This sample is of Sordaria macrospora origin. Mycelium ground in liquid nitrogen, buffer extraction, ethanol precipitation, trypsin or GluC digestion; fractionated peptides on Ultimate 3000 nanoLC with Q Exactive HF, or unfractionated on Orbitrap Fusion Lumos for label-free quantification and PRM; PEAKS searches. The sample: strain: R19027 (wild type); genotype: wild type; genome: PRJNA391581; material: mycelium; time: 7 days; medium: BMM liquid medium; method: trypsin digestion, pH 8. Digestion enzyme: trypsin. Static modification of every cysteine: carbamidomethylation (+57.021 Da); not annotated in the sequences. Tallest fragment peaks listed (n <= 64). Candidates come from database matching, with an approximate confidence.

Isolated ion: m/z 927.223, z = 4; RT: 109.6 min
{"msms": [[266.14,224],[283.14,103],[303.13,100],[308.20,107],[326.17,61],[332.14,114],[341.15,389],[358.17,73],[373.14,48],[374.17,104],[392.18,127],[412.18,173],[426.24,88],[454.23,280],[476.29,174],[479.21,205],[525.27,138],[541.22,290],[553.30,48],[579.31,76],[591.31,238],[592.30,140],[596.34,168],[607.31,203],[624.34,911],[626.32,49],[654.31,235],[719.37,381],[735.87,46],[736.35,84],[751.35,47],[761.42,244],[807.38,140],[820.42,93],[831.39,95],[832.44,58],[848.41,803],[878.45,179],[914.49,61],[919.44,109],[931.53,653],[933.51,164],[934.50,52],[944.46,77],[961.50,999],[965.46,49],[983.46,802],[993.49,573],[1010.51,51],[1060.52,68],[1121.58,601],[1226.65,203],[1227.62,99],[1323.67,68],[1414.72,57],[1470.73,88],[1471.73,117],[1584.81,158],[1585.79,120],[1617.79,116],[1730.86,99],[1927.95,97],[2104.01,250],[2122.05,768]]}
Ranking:
1. VAPDQLPPLPANEELPPAPIDSSIDKW[+15.9949]FFISGASA [30%]
2. something unlisted [70%]
Observed mass: 3704.863 Da
Marked peaks: 283.14 -> PAN internal, 303.13 -> SGAS internal, 308.20 -> LPP internal, 326.17 -> PID internal, 341.15 -> PDQ internal, 373.14 -> NEE internal, 374.17 -> y5-H2O, 392.18 -> y5, 412.18 -> APDQ internal, 454.23 -> PDQL internal, 476.29 -> PPLPA internal, 541.22 -> PANEE internal, 591.31 -> PPAPID internal, 596.34 -> a6, 607.31 -> b6-NH3, 624.34 -> b6, 654.31 -> PANEEL internal, 914.49 -> b9-NH3, 931.53 -> b9, 983.46 -> y9-H2O, 1927.95 -> y18, 2122.05 -> y20